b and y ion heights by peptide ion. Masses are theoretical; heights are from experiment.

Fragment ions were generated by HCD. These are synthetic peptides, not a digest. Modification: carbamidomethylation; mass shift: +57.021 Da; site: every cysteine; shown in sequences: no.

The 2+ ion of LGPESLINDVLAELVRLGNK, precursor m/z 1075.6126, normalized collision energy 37
• 397.2082=190 [b4]
• 484.2402=170 [b5]
• 587.3624=150 [y5]
• 597.3243=210 [b6]
• 686.4308=140 [y6]
• 710.4083=70 [b7]
• 799.5148=220 [y7]
• 928.5574=180 [y8]
• 999.5945=470 [y9]
• 1112.6786=689 [y10]
• 1211.7471=519 [y11]
• 1326.7739=340 [y12]
• 1440.8169=999 [y13]
• 1553.9010=619 [y14]
• 1666.9850=200 [y15]
• 1754.0171=150 [y16]

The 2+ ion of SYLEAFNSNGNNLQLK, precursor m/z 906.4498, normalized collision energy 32
• 147.1128=170 [y1]
• 251.1026=999 [b2]
• 260.1969=250 [y2]
• 364.1867=390 [b3]
• 388.2554=210 [y3]
• 493.2293=200 [b4]
• 501.3395=150 [y4]
• 551.2860=20 [y10++]
• 564.2664=130 [b5]
• 615.3824=100 [y5]
• 711.3348=40 [b6]
• 729.4254=60 [y6]
• 786.4468=250 [y7]
• 825.3777=40 [b7]
• 900.4897=200 [y8]
• 987.5218=310 [y9]
• 1026.4528=30 [b9]
• 1101.5647=420 [y10]
• 1248.6332=310 [y11]
• 1319.6703=240 [y12]
• 1424.6440=20 [b13]
• 1448.7129=130 [y13]
• 1561.7969=20 [y14]

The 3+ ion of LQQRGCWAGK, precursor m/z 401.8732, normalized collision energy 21
• 147.1128=20 [y1]
• 204.1343=30 [y2]
• 242.1499=120 [b2]
• 275.1714=20 [y3]
• 417.7056=40 [y7++]
• 461.2507=20 [y4]
• 481.7349=999 [y8++]
• 545.7642=699 [y9++]

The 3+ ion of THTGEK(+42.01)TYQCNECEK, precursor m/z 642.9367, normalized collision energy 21
• 147.1128=80 [y1]
• 239.1139=70 [b2]
• 276.1554=50 [y2]
• 348.6692=200 [b6++]
• 399.1931=549 [b7++]
• 420.1548=80 [y6++]
• 436.1860=140 [y3]
• 480.7247=380 [b8++]
• 484.1840=290 [y7++]
• 526.2256=50 [b5]
• 544.7540=490 [b9++]
• 565.2286=70 [y4]
• 565.7157=450 [y8++]
• 624.7693=240 [b10++]
• 679.2715=340 [y5]
• 696.3311=280 [b6]
• 746.3121=60 [b12++]
• 797.3788=569 [b7]
• 839.3022=999 [y6]
• 890.8487=70 [b14++]
• 960.4421=240 [b8]
• 967.3608=919 [y7]
• 1088.5007=140 [b9]
• 1130.4241=240 [y8]
• 1231.4718=50 [y9]

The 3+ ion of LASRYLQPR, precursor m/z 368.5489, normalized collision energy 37
• 136.5895=10 [y2++]
• 175.1190=669 [y1]
• 185.1284=80 [b2]
• 272.1717=729 [y2]
• 296.1661=20 [b5++]
• 400.2303=300 [y3]
• 416.7374=60 [b7++]
• 428.2616=80 [b4]
• 460.2591=470 [y7++]
• 495.7776=999 [y8++]
• 513.3143=589 [y4]
• 591.3250=290 [b5]
• 676.3777=939 [y5]
• 704.4090=10 [b6]

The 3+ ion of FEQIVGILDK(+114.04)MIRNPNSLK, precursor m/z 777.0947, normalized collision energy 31
• 147.1128=60 [y1]
• 260.1969=40 [y2]
• 277.1183=180 [b2]
• 347.2289=20 [y3]
• 405.1768=430 [b3]
• 518.2609=130 [b4]
• 558.3246=50 [y5]
• 617.3293=40 [b5]
• 657.8691=100 [y10++]
• 672.3675=30 [y6]
• 715.3826=100 [y11++]
• 771.9247=260 [y12++]
• 828.4686=170 [y7]
• 829.4584=30 [b13++]
• 856.9774=999 [y14++]
• 906.5117=959 [y15++]
• 941.5527=30 [y8]
• 963.0536=430 [y16++]
• 1027.0830=280 [y17++]
• 1091.6042=50 [y18++]
• 1092.0857=40 [b18++]